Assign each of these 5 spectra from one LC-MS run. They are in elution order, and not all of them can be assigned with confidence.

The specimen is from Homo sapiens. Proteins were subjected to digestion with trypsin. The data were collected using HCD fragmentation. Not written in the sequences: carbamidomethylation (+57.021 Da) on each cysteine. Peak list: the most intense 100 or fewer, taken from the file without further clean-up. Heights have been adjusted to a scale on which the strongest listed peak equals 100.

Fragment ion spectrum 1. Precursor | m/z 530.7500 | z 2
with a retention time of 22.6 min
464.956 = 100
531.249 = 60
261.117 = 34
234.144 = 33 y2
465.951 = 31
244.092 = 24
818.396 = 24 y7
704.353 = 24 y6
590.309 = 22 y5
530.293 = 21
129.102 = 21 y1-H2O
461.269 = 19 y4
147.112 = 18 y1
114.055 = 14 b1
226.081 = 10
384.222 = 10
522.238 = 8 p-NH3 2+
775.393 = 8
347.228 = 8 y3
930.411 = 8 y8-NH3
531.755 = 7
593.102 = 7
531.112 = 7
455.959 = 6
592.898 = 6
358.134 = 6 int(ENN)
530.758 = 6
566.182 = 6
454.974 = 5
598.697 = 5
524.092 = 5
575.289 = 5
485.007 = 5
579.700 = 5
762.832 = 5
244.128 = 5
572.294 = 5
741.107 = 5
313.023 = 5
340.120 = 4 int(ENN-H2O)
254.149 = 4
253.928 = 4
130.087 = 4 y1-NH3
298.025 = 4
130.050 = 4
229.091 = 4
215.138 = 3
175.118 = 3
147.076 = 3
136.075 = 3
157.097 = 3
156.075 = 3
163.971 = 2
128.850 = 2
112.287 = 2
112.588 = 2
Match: (+42.01)-AENNENISK, probability 99%
Elemental formula: C42H69N13O19
Calculated monoisotopic mass: 1059.4833 Da
Bond coverage: 8 of 8
Stretches of unproven order: none

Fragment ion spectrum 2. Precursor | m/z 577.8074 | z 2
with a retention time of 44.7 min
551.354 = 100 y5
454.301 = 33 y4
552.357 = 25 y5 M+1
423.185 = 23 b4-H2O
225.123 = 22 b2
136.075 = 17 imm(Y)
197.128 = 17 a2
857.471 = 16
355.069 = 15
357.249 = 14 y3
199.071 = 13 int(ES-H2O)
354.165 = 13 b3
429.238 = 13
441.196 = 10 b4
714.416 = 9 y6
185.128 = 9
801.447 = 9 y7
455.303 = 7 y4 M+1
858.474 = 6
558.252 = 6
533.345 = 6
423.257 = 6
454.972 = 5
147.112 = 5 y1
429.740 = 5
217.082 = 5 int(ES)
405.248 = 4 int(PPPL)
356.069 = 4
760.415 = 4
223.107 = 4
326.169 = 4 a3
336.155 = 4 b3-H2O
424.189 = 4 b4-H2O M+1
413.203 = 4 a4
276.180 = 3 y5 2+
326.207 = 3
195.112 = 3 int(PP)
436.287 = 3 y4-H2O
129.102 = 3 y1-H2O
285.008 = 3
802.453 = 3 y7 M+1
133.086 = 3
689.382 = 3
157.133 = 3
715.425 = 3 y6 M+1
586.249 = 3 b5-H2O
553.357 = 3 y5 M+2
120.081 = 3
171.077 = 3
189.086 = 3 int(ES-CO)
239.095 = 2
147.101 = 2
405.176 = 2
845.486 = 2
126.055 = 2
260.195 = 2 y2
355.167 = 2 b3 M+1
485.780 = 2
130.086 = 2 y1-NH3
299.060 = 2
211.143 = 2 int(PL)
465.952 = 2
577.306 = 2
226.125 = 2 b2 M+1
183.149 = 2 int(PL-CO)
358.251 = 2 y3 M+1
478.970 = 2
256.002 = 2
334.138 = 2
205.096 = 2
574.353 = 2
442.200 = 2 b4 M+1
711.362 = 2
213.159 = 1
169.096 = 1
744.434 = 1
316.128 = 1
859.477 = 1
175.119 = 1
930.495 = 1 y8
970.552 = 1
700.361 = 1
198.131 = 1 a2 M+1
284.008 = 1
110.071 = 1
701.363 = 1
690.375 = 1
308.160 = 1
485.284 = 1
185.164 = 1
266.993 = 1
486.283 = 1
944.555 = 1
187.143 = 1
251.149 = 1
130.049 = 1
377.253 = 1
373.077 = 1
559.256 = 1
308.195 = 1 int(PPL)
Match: (-17.03)-QLESYPPPLK, probability 99%
Elemental formula: C55H83N11O16
Calculated monoisotopic mass: 1153.6019 Da
Bond coverage: 8 of 9
Stretches of unproven order: Q1-L2

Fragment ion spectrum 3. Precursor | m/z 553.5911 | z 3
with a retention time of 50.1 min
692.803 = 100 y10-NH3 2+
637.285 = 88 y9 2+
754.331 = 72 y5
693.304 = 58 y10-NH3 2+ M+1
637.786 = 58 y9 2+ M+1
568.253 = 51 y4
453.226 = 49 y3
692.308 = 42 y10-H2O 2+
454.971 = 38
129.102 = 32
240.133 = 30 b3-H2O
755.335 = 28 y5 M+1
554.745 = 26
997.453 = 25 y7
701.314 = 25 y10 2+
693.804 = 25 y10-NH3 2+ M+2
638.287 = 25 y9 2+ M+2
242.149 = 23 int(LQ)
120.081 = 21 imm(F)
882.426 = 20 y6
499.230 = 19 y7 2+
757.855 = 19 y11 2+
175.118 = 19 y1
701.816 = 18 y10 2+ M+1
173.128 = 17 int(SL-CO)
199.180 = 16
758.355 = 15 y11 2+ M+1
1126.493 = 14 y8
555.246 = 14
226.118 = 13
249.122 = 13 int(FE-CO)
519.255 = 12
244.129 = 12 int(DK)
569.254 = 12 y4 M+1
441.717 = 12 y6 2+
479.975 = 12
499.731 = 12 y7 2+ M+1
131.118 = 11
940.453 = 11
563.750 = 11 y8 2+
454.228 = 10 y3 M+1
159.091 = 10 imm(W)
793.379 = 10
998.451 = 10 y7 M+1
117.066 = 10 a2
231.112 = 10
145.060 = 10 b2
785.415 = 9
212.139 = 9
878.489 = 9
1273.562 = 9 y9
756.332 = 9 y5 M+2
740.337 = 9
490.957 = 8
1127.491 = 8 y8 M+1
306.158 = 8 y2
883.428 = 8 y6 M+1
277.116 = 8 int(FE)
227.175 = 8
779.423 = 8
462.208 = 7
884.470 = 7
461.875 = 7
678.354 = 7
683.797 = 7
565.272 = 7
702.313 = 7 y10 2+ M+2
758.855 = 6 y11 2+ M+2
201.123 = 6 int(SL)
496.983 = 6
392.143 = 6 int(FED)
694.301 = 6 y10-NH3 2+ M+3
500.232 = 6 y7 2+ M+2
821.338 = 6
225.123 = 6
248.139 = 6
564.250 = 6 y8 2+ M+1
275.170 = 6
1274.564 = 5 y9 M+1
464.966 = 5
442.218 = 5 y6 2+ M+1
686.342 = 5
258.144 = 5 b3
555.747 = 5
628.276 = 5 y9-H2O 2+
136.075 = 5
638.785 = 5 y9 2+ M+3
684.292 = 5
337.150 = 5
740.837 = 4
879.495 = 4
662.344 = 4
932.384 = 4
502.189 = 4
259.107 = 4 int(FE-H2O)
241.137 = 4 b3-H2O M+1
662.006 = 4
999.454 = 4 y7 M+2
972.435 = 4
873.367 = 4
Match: GSLQFEDKWDFMR, probability 99%
Elemental formula: C75H107N19O22S
Calculated monoisotopic mass: 1657.7559 Da
Bond coverage: 11 of 12
Stretches of unproven order: G1-S2

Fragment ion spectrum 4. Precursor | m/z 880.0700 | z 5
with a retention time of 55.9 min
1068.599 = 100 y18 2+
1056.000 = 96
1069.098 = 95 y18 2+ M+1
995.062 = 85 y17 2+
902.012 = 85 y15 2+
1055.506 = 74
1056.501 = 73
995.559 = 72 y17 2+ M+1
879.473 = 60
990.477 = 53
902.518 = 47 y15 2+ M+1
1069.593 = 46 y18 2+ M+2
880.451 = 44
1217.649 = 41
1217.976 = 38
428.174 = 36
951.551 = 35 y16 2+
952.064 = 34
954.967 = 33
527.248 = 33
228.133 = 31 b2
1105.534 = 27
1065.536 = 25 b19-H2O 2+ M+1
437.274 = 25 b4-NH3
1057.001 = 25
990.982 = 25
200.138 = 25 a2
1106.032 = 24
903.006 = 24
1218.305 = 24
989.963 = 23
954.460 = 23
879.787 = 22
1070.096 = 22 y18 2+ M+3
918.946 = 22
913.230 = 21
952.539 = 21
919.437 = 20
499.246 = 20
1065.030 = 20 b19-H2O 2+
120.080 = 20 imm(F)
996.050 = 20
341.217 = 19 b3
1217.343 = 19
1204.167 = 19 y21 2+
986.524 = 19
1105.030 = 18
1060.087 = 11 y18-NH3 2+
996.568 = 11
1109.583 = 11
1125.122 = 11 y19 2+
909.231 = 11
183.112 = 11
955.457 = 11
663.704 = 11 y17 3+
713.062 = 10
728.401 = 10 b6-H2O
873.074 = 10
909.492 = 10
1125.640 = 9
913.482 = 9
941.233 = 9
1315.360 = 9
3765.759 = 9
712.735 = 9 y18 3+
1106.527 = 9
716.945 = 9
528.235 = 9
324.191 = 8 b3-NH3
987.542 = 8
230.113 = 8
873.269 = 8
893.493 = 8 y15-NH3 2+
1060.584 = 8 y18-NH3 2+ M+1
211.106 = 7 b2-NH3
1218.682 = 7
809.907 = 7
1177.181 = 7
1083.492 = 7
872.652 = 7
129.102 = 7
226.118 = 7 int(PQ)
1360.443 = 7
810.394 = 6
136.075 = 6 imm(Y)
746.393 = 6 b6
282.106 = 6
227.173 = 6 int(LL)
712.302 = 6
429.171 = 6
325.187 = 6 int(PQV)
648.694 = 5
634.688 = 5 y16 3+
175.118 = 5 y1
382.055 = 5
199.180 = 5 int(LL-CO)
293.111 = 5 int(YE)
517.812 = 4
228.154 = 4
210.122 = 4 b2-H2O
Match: QVLLYEPQVNSPKDFTEGTLFSVNQEFSLIKNAKVQKR picked at isotope +1, probability 40%; QVLLYEPQVN(+0.98)SPKDFTEGTLFSVNQEFSLIKNAKVQKR, probability 15%; QVLLYEPQ(+0.98)VNSPKDFTEGTLFSVNQEFSLIKNAKVQKR, probability 5%

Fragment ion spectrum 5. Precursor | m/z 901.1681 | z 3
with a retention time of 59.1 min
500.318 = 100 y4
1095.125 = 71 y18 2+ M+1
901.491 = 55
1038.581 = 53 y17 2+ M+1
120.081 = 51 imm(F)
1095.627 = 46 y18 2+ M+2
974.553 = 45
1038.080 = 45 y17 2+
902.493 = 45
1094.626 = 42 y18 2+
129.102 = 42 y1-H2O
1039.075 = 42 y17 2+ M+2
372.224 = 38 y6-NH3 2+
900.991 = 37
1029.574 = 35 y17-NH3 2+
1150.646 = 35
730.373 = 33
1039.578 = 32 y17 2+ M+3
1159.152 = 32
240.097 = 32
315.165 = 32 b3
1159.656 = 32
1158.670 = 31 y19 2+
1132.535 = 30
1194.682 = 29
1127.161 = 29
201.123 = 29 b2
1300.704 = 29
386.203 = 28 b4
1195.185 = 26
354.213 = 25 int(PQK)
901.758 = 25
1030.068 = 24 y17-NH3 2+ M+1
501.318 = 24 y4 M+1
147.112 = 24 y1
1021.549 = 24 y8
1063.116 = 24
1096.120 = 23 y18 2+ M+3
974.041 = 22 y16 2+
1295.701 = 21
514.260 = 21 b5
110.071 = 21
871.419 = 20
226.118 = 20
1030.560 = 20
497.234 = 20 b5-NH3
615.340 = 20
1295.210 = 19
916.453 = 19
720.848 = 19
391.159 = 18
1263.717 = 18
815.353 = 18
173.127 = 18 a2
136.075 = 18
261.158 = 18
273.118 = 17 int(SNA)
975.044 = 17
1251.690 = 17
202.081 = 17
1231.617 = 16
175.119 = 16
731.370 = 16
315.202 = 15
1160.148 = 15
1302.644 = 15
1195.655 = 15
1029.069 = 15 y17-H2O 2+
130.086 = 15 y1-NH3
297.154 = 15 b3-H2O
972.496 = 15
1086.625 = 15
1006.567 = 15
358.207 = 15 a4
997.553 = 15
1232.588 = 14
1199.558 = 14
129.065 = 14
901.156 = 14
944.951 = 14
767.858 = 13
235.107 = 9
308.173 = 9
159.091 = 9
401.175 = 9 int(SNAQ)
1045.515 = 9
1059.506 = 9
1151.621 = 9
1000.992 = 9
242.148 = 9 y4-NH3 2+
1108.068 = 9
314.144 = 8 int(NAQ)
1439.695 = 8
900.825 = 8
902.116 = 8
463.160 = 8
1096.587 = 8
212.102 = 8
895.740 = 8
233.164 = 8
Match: ISNAQLQTELVEILKNM(+15.99)FLPQKK, probability 99%
Elemental formula: C121H205N31O36S
Calculated monoisotopic mass: 2700.4884 Da
Bond coverage: 9 of 22
Stretches of unproven order: I1-S2, T8-K15, N16-L19, P20-K22